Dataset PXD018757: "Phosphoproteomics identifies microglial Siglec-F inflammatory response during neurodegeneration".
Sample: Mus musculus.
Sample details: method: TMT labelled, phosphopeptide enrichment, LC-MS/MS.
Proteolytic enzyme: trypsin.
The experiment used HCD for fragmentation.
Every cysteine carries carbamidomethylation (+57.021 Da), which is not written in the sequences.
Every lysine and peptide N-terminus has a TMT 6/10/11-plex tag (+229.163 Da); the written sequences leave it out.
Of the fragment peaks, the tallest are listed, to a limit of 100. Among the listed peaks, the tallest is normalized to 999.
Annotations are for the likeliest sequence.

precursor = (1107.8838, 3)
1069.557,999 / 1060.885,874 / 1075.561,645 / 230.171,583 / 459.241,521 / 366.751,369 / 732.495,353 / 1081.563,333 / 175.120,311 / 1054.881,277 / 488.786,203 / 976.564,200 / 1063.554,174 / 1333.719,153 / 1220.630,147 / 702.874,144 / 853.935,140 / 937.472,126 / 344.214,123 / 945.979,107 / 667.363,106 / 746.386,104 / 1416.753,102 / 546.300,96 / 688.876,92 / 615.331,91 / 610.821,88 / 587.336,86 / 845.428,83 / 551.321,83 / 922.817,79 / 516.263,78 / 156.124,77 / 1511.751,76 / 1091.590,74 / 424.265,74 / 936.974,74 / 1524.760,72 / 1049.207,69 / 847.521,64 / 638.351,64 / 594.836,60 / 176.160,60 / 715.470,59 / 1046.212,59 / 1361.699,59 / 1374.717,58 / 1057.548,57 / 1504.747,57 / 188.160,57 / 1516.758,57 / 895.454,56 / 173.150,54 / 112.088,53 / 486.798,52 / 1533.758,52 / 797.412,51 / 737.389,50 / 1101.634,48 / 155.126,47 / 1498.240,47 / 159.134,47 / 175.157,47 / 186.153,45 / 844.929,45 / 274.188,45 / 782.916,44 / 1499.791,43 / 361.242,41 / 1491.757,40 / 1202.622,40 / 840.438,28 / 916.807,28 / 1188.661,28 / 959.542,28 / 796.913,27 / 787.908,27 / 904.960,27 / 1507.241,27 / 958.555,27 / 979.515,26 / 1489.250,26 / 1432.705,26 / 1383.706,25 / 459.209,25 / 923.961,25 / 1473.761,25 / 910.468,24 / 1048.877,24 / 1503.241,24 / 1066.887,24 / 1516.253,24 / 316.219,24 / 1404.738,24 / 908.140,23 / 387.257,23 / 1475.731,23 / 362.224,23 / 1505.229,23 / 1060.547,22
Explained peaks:
- y1, 175.12
- y2, 274.19
- y4, 732.50
- y4 2+, 366.75
- y5, 847.52
- y5 2+, 424.27
- y6, 976.56
- y6 2+, 488.79
- y7, 1091.59
- y7 2+, 546.30
- y8, 1220.63
- y8 2+, 610.82
- y9, 1333.72
- y9 2+, 667.36
- b1, 344.21
- b2, 459.24
- b3, 516.26
- b4, 615.33
- b5 2+, 486.80
- b6, 1101.63
- b6 2+, 551.32
- b7, 1188.66
- b7 2+, 594.84
- b8 2+, 638.35
- b9, 1404.74
- b9 2+, 702.87
- b10 2+, 746.39
- b11 2+, 796.91
- b12 2+, 853.94
- y4-NH3, 715.47
- y6-H2O, 958.56
- y6-NH3, 959.54
- y8-H2O, 1202.62
- y10-H3PO4, 1416.75
- y14-H3PO4 2+, 910.47
- b10-H2O, 1473.76
- b10-H2O 2+, 737.39
- b11-H2O 2+, 787.91
- b12-H2O 2+, 844.93
- b12-NH3 2+, 845.43
- b13-H2O 2+, 895.45
- b14-H3PO4 2+, 945.98
- b21-H3PO4 2+, 1475.73
- a1, 316.22
- a4, 587.34
- immonium R-NH3, 112.09
- intact tag, 230.17
- b11 2+ iso1, 797.41
Rank 1: NDGVKESSESTNTT(ph)IEDEDTKVR
Probability: 60%
Close rivals: NDGVKESSESTNT(ph)TIEDEDTKVR, probability 20%; NDGVKESSEST(ph)NTTIEDEDTKVR, probability 10%
Taxon: Mus musculus